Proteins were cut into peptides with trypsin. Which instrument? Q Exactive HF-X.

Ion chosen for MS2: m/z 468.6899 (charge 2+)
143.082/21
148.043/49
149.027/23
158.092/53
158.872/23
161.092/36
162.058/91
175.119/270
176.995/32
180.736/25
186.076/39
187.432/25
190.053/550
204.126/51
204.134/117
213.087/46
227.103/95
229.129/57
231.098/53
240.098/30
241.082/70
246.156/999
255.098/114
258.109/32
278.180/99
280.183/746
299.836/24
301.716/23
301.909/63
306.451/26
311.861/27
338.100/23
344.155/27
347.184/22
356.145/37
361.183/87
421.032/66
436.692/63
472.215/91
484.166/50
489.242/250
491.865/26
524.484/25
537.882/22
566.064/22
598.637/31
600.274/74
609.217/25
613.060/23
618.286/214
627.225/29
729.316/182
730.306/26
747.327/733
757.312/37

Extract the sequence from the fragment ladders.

The uncharged mass of the precursor at m/z 468.6899 (2+) is 935.365 Da.

y ions, from the C-terminus, starting at water plus a proton (19.018):
y1 175.119: +156.101 = R
y2 246.156: +71.037 = A
y3 361.183: +115.027 = D
y4 489.242: +128.059 = Q
y5 618.286: +129.044 = E
y6 747.327: +129.041 = E
Going from the last y ion to the whole peptide (MH+): 189.05 = M(+15.99) with the terminal +42.01

[Acetyl]-M[Oxidation]EEQDAR is the matched peptide, and its calculated mass is 935.365 Da.

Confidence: confident
Assigned peaks: y1 at 175.119, y2 at 246.156, y3 at 361.183, y4 at 489.242, y5 at 618.286, y6 at 747.327, b1 at 190.053, y1-NH3 at 158.092, y2-NH3 at 229.129, y3-NH3 at 344.155, y4-NH3 at 472.215, y5-H2O at 600.274, y6-H2O at 729.316, y6-NH3 at 730.306, b2-CH4SO at 255.098, b5-CH4SO at 627.225, a1 at 162.058, precursor-CH4SO²⁺ at 436.692, EQ-H2O internal at 240.098, EQ internal at 258.109